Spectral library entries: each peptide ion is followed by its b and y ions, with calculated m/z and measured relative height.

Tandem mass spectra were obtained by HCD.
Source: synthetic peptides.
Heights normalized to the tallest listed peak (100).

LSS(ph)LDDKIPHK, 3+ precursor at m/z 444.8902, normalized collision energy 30
<peaks>
147.113 | 45 <y1>
201.123 | 24 <b2>
284.172 | 21 <y2>
311.705 | 4 <y5(2+)>
369.219 | 20 <y6(2+)>
381.224 | 100 <y3>
426.732 | 7 <y7(2+)>
483.274 | 7 <y8(2+)>
494.309 | 25 <y4>
566.774 | 4 <y9(2+)>
596.233 | 5 <b5>
610.290 | 11 <y10(2+)>
622.404 | 7 <y5>
737.430 | 11 <y6>
839.355 | 6 <b7>
852.457 | 16 <y7>
</peaks>

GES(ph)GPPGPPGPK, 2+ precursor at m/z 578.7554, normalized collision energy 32
<peaks>
147.113 | 10 <y1>
187.071 | 14 <b2>
244.166 | 11 <y2>
301.187 | 6 <y3>
325.187 | 3 <y7(2+)>
354.070 | 4 <b3>
373.713 | 40 <y8(2+)>
398.240 | 8 <y4>
495.293 | 20 <y5>
552.314 | 28 <y6>
649.367 | 100 <y7>
746.420 | 52 <y8>
803.441 | 25 <y9>
970.439 | 3 <y10>
</peaks>

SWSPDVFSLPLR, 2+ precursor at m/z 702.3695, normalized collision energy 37
<peaks>
175.119 | 23 <y1>
274.119 | 70 <b2>
288.203 | 2 <y2>
361.151 | 8 <b3>
385.256 | 43 <y3>
498.340 | 17 <y4>
522.298 | 4 <y9(2+)>
585.372 | 59 <y5>
732.440 | 100 <y6>
831.509 | 82 <y7>
946.536 | 42 <y8>
1043.588 | 97 <y9>
1130.620 | 61 <y10>
</peaks>

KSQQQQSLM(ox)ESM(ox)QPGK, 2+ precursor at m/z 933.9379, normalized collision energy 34
<peaks>
147.113 | 15 <y1>
204.134 | 18 <y2>
301.187 | 100 <y3>
344.193 | 5 <b3>
429.246 | 4 <y4>
472.251 | 4 <b4>
576.281 | 4 <y5>
600.310 | 6 <b5>
663.313 | 7 <y6>
728.369 | 11 <b6>
792.356 | 5 <y7>
815.401 | 7 <b7>
928.485 | 10 <b8>
1075.520 | 11 <b9>
1139.507 | 5 <y10>
1204.563 | 4 <b10>
1291.595 | 3 <b11>
</peaks>

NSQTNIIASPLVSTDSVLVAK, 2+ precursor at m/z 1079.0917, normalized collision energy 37
<peaks>
147.113 | 25 <y1>
202.082 | 47 <b2>
218.150 | 75 <y2>
317.218 | 51 <y3>
330.141 | 100 <b3>
430.302 | 77 <y4>
431.188 | 70 <b4>
529.371 | 29 <y5>
545.231 | 46 <b5>
616.403 | 67 <y6>
658.315 | 99 <b6>
731.430 | 22 <y7>
771.400 | 33 <b7>
832.477 | 22 <y8>
842.437 | 8 <b8>
919.509 | 53 <y9>
1018.578 | 22 <y10>
1131.662 | 6 <y11>
1228.715 | 72 <y12>
1315.747 | 28 <y13>
1386.784 | 35 <y14>
1499.868 | 19 <y15>
</peaks>

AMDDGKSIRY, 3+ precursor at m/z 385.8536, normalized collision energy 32
<peaks>
182.081 | 12 <y1>
203.085 | 3 <b2>
333.700 | 7 <y5(2+)>
338.182 | 19 <y2>
362.211 | 29 <y6(2+)>
419.725 | 35 <y7(2+)>
451.266 | 14 <y3>
477.238 | 19 <y8(2+)>
538.298 | 100 <y4>
542.758 | 6 <y9(2+)>
666.393 | 14 <y5>
723.415 | 33 <y6>
838.442 | 21 <y7>
953.469 | 15 <y8>
</peaks>

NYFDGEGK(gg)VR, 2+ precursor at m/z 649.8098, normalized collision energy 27
<peaks>
175.119 | 8 <y1>
274.187 | 9 <y2>
278.114 | 46 <b2>
380.209 | 1 <y6(2+)>
425.182 | 27 <b3>
437.723 | 2 <y7(2+)>
511.257 | 17 <y8(2+)>
516.325 | 4 <y3>
540.209 | 5 <b4>
573.347 | 30 <y4>
592.788 | 17 <y9(2+)>
702.389 | 9 <y5>
726.273 | 2 <b6>
759.411 | 48 <y6>
874.438 | 75 <y7>
1021.506 | 100 <y8>
1025.432 | 1 <b8>
1124.501 | 1 <b9>
1184.569 | 1 <y9>
</peaks>